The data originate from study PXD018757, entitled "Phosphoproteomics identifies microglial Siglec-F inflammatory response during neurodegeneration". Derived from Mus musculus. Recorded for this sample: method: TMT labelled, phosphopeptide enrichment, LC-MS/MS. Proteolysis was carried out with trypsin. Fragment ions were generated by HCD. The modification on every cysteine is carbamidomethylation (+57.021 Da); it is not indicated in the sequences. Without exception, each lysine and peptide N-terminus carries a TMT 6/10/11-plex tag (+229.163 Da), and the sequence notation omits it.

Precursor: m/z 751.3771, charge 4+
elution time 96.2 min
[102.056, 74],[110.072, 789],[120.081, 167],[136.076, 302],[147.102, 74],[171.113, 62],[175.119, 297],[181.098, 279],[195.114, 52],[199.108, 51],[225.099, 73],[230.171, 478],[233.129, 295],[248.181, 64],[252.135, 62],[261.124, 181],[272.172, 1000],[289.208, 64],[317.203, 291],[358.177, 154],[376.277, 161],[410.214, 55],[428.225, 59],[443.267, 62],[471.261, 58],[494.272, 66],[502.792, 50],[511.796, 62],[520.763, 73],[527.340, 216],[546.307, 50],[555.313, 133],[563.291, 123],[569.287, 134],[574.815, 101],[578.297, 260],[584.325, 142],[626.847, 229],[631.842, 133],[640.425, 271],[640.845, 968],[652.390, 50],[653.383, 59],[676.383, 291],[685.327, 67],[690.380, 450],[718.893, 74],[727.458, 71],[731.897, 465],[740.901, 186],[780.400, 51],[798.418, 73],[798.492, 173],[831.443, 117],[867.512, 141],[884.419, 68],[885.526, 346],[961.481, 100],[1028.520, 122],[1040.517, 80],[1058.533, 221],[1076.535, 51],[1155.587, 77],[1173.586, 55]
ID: SPLLSASHSGNVTPTAPPYLQESS[Phospho]PR [75%] or SPLLSASHSGNVTPTAPPYLQES[Phospho]SPR [20%]
Too few site-determining ions to place the modification firmly.
Organism: Mus musculus
Fragment ions (best match): imm E (102.056) | imm H (110.072) | imm Y (136.076) | int. TP-CO (171.113) | y1 (175.119) | int. TP-H2O (181.098) | int. PP (195.114) | int. TP (199.108) | int. SH (225.099) | intact tag (230.171) | int. PY-CO (233.129) | int. PY (261.124) | y2 (272.172) | a1 (289.208) | b1 (317.203) | int. PPY (358.177) | y4-H3PO4 (428.225) | int. PPYL (471.261) | b8-H2O^2+ (502.792) | b8^2+ (511.796) | b3 (527.340) | b9-H2O^2+ (546.307) | b9^2+ (555.313) | b10-H2O^2+ (574.815) | y10-H3PO4^2+ (578.297) | b11-H2O^2+ (631.842) | b4 (640.425) | b11^2+ (640.845) | y6-H3PO4 (685.327) | b12^2+ (690.380) | b5 (727.458) | b13-H2O^2+ (731.897) | b13^2+ (740.901) | y7-H3PO4 (798.418) | b6 (798.492) | b15-NH3^2+ (831.443) | b7-H2O (867.512) | b7 (885.526) | y8-H3PO4 (961.481) | y9-H3PO4 (1058.533) | y10-H3PO4 (1155.587)